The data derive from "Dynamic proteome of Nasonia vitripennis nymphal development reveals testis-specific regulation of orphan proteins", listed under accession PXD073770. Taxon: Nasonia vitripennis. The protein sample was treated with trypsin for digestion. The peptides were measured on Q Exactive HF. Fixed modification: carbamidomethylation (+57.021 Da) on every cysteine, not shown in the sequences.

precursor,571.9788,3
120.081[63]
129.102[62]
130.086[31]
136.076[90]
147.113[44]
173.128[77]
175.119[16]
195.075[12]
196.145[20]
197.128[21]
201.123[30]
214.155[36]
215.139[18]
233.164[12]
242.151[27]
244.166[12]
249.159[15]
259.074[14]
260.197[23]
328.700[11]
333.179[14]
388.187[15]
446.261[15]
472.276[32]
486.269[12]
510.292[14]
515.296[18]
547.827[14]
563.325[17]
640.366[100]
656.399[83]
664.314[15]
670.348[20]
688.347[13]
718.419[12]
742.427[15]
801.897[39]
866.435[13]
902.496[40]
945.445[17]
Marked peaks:
- 120.081: b(2)-H2O 2+
- 129.102: y(1)-H2O
- 130.086: y(1)-NH3
- 147.113: y(1)
- 328.700: y(6) 2+
- 333.179: y(3)
- 446.261: y(4)
- 510.292: int(PLLAD)
- 656.399: y(6)
- 670.348: b(7)
- 945.445: b(9)
Suggested sequence: KQGGLGEM[Oxidation]QIPLLADK
Confidence: 0.90
Molecular formula: C74H128N20O24S
Theoretical neutral mass: 1712.9131 Da
Mass error: +0.9 ppm
Matched intensity: 32%
Cleavages seen: 6 of 15
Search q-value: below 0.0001
Observed mass: 1712.915 Da
Order taken from the database: K1-E7, M8-Q9, P11-L12, A14-D15